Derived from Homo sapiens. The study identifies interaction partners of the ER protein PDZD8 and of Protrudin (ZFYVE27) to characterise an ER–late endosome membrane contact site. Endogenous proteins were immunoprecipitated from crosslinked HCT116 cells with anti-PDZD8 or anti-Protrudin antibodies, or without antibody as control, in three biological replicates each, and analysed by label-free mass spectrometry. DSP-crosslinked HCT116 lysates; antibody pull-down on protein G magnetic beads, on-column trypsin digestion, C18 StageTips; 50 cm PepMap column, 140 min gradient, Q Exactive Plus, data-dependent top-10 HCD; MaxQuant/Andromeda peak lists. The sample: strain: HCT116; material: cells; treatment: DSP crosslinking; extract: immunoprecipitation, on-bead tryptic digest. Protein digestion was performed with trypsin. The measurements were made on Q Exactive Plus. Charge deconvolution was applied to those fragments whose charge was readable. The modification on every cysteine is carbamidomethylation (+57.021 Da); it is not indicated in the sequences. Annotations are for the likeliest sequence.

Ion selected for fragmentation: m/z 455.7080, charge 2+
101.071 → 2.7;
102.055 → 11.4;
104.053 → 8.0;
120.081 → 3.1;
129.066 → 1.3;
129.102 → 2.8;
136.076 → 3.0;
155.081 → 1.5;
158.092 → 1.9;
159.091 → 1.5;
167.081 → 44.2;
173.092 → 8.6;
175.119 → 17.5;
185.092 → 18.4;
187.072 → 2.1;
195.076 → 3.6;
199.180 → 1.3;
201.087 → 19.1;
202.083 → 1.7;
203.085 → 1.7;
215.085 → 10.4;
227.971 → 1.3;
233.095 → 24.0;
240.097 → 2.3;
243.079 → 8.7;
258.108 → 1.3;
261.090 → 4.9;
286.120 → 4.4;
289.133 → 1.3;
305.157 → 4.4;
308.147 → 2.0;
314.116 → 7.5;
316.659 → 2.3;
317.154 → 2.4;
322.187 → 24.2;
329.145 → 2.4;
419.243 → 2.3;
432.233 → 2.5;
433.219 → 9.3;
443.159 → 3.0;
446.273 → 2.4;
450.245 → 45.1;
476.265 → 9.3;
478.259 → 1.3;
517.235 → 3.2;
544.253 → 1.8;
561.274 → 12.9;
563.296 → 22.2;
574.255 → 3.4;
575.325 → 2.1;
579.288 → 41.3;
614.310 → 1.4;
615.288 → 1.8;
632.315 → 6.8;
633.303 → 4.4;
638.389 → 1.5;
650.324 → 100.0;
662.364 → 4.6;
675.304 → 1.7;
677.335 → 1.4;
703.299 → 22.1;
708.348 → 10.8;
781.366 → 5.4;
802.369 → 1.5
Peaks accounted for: 175.119 = y1, 322.187 = y2, 450.245 = y3, 579.288 = y4, 650.324 = y5, 781.366 = y6, 261.090 = b2, 158.092 = y1-NH3, 305.157 = y2-NH3, 432.233 = y3-H2O, 433.219 = y3-NH3, 561.274 = y4-H2O, 632.315 = y5-H2O, 633.303 = y5-NH3, 316.659 = y5-H2O^2, 317.154 = y5-NH3^2, 243.079 = b2-H2O, 314.116 = b3-H2O, 443.159 = b4-H2O, 102.055 = a1, 233.095 = a2, 173.092 = AE-CO internal, 201.087 = AE internal, 203.085 = MA internal, 240.097 = EQ-H2O internal, 258.108 = EQ internal, 329.145 = AEQ internal, 101.071 = immonium Q, 104.053 = immonium M, 120.081 = immonium F
Leading candidate: EMAEQFR
Certainty: 99%
Also possible: none in contention
Formula: C38H59N11O13S; Share of listed intensity explained: 67%; Taxon: Homo sapiens; Stretches of unproven order: none